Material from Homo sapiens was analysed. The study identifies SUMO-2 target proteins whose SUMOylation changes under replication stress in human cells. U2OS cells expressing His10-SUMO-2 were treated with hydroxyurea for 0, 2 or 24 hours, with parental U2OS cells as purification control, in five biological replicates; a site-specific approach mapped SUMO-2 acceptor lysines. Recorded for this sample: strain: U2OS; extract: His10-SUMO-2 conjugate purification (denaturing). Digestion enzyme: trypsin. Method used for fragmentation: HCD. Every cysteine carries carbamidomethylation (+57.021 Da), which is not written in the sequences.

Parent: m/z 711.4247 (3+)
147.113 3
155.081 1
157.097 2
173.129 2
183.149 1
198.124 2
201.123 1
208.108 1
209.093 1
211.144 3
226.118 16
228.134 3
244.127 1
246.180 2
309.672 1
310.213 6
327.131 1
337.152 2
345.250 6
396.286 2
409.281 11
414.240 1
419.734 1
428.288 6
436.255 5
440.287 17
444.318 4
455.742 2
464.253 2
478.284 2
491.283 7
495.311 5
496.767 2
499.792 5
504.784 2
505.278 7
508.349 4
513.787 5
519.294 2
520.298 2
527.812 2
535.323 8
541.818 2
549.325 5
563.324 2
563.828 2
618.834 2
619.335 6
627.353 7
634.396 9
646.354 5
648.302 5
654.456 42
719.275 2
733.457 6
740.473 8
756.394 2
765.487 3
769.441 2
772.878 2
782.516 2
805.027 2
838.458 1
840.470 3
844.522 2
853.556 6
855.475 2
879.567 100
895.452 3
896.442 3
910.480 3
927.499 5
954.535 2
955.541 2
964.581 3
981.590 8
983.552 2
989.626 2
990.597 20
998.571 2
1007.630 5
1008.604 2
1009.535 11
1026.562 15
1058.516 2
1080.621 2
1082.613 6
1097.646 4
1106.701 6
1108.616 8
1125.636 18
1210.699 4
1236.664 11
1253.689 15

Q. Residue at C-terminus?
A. The residue is lysine (K).

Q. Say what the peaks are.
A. {"y1 +K": 147.113, "y2 +V": 246.180, "y3 +V": 345.250, "y3 2+": 173.129, "y4 +V": 444.318, "y6 +PL": 654.456, "y7 +Q": 782.516, "y8 +P": 879.567, "y8 2+": 440.287, "y9 +Q": 1007.630, "y10 +V": 1106.701, "b6": 769.441, "b7 +A": 840.470, "b8 +S": 927.499, "b8 2+": 464.253, "b9 +V": 1026.562, "b9 2+": 513.787, "b10 +V": 1125.636, "b10 2+": 563.324, "b11 +Q": 1253.689, "b11 2+": 627.353, "y7-NH3": 765.487, "y9-NH3": 990.597, "b8-NH3": 910.480, "b8-NH3 2+": 455.742, "b9-NH3": 1009.535, "b9-H2O 2+": 504.784, "b9-NH3 2+": 505.278, "b10-NH3": 1108.616, "b11-NH3": 1236.664, "b11-NH3 2+": 618.834, "a9": 998.571, "a10": 1097.646, "int. PL-CO": 183.149, "int. QP-CO": 198.124, "int. PL": 211.144, "int. QP": 226.118, "int. VQ": 228.134, "int. PLV": 310.213, "int. PLVV": 409.281, "int. PQPL": 436.255, "int. PLVVV": 508.349, "int. PQPLV": 535.323, "int. PQPLVV": 634.396, "b10 2+ isotope": 563.828}

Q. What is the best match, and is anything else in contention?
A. {"(carb)-KQELRAASVVQPQPLVVVK": "high"}

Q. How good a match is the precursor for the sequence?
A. The calculated m/z comes out at 711.4232, for an error of +2.1 ppm.

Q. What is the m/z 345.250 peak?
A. The m/z 345.250 peak is y3, meaning the last 3 residues (VVK), charge 1+.